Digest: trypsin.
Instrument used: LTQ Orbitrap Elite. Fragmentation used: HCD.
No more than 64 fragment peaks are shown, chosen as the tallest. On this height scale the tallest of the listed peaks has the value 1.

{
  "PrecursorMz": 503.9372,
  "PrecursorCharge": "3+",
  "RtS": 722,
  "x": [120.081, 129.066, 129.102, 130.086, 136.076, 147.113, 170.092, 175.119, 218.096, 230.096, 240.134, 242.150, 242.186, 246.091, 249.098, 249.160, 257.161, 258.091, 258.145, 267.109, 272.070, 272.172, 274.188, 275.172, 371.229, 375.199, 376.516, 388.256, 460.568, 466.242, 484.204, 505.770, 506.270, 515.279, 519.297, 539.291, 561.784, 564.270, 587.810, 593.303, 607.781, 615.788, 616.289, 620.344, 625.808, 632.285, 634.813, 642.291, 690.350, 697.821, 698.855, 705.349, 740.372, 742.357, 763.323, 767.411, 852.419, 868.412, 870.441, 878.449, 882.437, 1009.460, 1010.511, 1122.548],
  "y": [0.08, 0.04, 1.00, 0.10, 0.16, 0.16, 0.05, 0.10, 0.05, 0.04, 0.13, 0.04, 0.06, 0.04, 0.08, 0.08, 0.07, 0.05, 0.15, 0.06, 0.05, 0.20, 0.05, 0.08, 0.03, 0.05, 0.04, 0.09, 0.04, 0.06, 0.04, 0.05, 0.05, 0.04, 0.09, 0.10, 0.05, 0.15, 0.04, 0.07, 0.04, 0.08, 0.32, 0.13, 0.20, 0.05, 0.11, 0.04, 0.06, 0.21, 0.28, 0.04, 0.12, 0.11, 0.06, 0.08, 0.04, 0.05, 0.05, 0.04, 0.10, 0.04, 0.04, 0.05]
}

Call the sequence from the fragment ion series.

Precursor: m/z 503.9372; charge: 3+; neutral mass: 1508.790 Da.

y series, read from the C-terminus, starting from water plus a proton (19.018):
y1 147.113: +128.095 = K
y2 275.172: +128.059 = Q
y3 388.256: +113.084 = L/I
y4 519.297: +131.041 = M
y5 620.344: +101.047 = T
y6 767.411: +147.067 = F
y7 882.437: +115.026 = D
Last y -> MH+ (whole peptide): 627.36 = an open gap

The b ladder begins at 1.007 (a proton) and is read from the N-terminus:
b2 242.186: +241.179 = maybe K + L/I; order not shown
b3 371.229: +129.043 = E
b 1122.548: +751.319 = an open gap
From: last b ion; to: whole peptide (MH+ - H2O); difference: 369.24 = an open gap

Joining the ladders at b 371.229 and y 882.437: 257.14 = maybe E + K, or R + T; order not shown

Reading, N- to C-terminus: <241.179>E<257.14>DFTMLQK (unresolved stretches are given as masses). I and L are not distinguished.

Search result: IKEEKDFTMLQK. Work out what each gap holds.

The gap of 241.179 is IK, calculated 241.179.
The gap of 257.14 is EK, calculated 257.138.
Peptide mass: 1508.791 Da (calculated).

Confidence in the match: very strong, 99%
Labelled peaks: 147.113 y1, 275.172 y2, 388.256 y3, 519.297 y4, 620.344 y5, 767.411 y6, 882.437 y7, 505.770 y8++, 634.813 y10++, 698.855 y11++, 466.242 y11+++, 242.186 b2, 371.229 b3, 1122.548 b9, 561.784 b9++, 129.102 y1-H2O, 130.086 y1-NH3, 257.161 y2-H2O, 258.145 y2-NH3, 625.808 y10-H2O++, 690.350 y11-NH3++, 515.279 internal KEEK, 120.081 imm. F, 506.270 y8++ M+1